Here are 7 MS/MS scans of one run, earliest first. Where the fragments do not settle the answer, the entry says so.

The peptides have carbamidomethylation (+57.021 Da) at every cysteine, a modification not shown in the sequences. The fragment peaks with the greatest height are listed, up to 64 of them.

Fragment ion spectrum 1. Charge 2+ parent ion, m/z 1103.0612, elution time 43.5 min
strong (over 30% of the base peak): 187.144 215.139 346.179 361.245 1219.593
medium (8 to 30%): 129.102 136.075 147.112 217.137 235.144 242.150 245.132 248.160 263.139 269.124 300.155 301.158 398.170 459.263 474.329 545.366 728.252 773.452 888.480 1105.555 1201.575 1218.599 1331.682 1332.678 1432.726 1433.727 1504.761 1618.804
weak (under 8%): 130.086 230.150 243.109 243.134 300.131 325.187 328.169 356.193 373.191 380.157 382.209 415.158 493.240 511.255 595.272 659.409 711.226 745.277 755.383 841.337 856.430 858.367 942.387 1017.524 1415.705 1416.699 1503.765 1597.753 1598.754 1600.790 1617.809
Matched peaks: 129.102 y1-H2O, 130.086 y1-NH3, 147.112 y1, 187.144 a2, 215.139 b2, 217.137 int LM-CO, 230.150 y2-H2O, 242.150 int LQ, 245.132 int LM, 248.160 y2, 300.131 int NNA, 328.169 b3-H2O, 346.179 b3, 361.245 y3, 373.191 int MLQ, 415.158 int DNNA, 459.263 b4, 474.329 y4, 545.366 y5, 659.409 y6, 755.383 b7-H2O, 773.452 y7, 856.430 b8-H2O, 888.480 y8, 1017.524 y9, 1201.575 y11-NH3, 1218.599 y11, 1219.593 y11 isotope, 1331.682 y12, 1415.705 y13-NH3, 1416.699 y13-NH3 isotope, 1432.726 y13, 1433.727 y13 isotope, 1503.765 y14, 1504.761 y14 isotope, 1600.790 y15-H2O, 1618.804 y15
Best hit: TLMLQN(deam)ATINSEDNNAILTK
Conf.: 0.40
Competing matches: TLMLQNATINSEDNNAILTK as its M+1 isotope - 0.35; TLMLQ(deam)NATINSEDNNAILTK - 0.25

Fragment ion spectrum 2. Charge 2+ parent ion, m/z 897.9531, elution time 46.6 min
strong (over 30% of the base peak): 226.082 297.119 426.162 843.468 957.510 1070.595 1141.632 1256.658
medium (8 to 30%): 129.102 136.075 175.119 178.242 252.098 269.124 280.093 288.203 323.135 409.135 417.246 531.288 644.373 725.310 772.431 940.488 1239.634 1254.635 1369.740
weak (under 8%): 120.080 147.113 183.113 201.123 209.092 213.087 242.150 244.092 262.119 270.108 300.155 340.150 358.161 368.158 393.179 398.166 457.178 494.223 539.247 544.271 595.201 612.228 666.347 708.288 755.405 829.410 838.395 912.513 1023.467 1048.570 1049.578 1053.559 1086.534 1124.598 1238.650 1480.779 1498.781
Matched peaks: 175.119 y1, 226.082 b2, 242.150 int QI, 244.092 int NE, 269.124 a3, 280.093 b3-NH3, 288.203 y2, 297.119 b3, 300.155 int IDA, 340.150 int EID-H2O, 358.161 int EID, 398.166 a4, 409.135 b4-NH3, 417.246 y3, 426.162 b4, 531.288 y4, 539.247 b5, 644.373 y5, 708.288 b7-NH3, 725.310 b7, 755.405 y6-NH3, 772.431 y6, 838.395 b8, 843.468 y7, 940.488 y8-NH3, 957.510 y8, 1023.467 b10, 1053.559 y9-NH3, 1070.595 y9, 1124.598 y10-NH3, 1141.632 y10, 1238.650 y11-H2O, 1239.634 y11-NH3, 1256.658 y11, 1369.740 y12, 1480.779 y13-H2O, 1498.781 y13
Best hit: D(-h2o)QAEIDALNAQINELR
Conf.: 0.85

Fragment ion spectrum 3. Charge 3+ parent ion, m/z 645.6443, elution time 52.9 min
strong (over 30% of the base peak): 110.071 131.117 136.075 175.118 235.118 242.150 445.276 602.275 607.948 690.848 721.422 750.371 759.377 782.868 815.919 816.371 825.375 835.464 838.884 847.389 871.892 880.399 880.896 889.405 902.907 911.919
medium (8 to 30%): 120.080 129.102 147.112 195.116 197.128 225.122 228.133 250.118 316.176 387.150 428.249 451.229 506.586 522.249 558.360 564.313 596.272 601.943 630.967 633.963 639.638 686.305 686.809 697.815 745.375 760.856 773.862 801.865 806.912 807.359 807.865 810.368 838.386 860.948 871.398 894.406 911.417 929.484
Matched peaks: 120.080 Imm-F, 136.075 Imm-Y, 175.118 y1, 225.122 b2-NH3, 242.150 b2, 451.229 y3, 522.249 y14^3, 564.313 y4, 607.948 y16^3, 639.638 parent-H2O^3, 697.815 y12^2, 773.862 y14-H2O^2, 782.868 y14^2, 838.386 y15-H2O^2, 838.884 y15-NH3^2, 847.389 y15^2, 902.907 y16-NH3^2, 911.417 y16^2, 911.919 y16^2 isotope
Best hit: IQEGITSLAGYAEIFER plus a calcium ion in place of two protons (+37.947 Da), site not determined
Conf.: 0.40

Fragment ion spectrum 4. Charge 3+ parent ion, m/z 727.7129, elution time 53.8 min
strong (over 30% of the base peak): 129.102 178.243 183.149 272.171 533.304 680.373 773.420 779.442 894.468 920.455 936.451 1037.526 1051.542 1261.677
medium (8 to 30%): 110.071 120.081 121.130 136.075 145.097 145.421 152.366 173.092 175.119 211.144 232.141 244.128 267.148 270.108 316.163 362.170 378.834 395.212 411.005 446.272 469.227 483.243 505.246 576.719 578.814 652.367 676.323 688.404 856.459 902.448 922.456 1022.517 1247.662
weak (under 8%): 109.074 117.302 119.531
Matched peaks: none made
Best hit: no confident match

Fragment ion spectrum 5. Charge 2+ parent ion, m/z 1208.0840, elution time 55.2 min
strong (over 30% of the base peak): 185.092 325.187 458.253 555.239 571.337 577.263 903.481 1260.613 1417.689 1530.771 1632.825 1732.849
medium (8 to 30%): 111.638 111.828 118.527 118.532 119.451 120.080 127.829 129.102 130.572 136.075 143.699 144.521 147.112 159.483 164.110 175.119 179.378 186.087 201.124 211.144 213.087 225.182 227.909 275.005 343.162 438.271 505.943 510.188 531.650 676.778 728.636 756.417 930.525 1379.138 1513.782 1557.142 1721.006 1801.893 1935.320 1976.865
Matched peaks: none made
Best hit: none found

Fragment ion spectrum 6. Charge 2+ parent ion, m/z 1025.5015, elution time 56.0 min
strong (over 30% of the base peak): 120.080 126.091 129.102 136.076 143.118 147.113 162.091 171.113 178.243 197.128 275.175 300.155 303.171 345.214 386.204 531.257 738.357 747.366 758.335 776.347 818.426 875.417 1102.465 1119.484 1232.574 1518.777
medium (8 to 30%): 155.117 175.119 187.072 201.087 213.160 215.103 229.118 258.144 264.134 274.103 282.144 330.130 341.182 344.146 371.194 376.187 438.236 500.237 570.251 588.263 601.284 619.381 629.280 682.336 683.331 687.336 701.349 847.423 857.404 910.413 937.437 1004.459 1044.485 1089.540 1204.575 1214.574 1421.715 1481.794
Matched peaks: 120.080 Imm-F, 143.118 a1, 171.113 b1, 213.160 y2-H2O, 274.103 int ASD, 282.144 b2-H2O, 300.155 b2, 330.130 int EAE, 344.146 int VED, 371.194 b3, 376.187 int EFV, 386.204 int KDAA, 500.237 b4, 601.284 a5, 629.280 b5, 738.357 b12^2, 758.335 b6-H2O, 776.347 b6, 818.426 y8, 847.423 a7, 857.404 b7-H2O, 875.417 b7, 910.413 b16^2, 1004.459 b8, 1102.465 b9-NH3, 1119.484 b9, 1204.575 a10, 1232.574 b10, 1421.715 y13
Best hit: (ac)-KEAEEFVEDIKDAASDVL
Conf.: 0.75

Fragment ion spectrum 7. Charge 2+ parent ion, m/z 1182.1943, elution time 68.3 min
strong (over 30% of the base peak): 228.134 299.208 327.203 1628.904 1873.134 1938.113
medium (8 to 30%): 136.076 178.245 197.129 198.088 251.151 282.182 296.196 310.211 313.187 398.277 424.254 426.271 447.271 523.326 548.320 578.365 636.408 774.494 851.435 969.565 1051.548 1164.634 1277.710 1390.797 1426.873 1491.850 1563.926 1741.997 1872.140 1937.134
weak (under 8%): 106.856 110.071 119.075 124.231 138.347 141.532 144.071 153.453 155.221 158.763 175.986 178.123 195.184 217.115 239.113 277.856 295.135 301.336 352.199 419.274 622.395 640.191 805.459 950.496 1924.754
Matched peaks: 110.071 Imm-H, 197.129 int VP, 228.134 b3, 239.113 int HT, 251.151 int IH, 296.196 int VVP, 299.208 a4, 310.211 int PVI, 327.203 b4, 352.199 int IHT, 398.277 a5, 426.271 b5, 447.271 int PVIH, 523.326 b6, 548.320 int PVIHT, 622.395 b7, 851.435 y7, 950.496 y8, 969.565 y17^2, 1051.548 y9, 1164.634 y10, 1277.710 y11, 1390.797 y12, 1491.850 y13, 1628.904 y14, 1741.997 y15, 1938.113 y17
Best hit: GGIVVPVIHTLLLTVLAM(diox)SIER
Conf.: 0.85

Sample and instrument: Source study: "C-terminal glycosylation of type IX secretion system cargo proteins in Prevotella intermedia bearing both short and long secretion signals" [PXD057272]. Source organism: Prevotella intermedia ATCC 25611 = DSM 20706. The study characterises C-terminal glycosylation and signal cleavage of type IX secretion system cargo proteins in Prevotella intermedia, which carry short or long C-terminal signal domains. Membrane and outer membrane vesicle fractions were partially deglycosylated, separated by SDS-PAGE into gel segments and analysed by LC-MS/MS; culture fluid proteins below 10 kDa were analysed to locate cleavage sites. The sample: strain: ATCC 25611; medium: brain-heart infusion and tryptic soy broth with hemin, vitamin K and cysteine; time: 24 h growth. Peptides were generated by digestion with trypsin. The mass spectrometer used for acquisition was Orbitrap Fusion Lumos.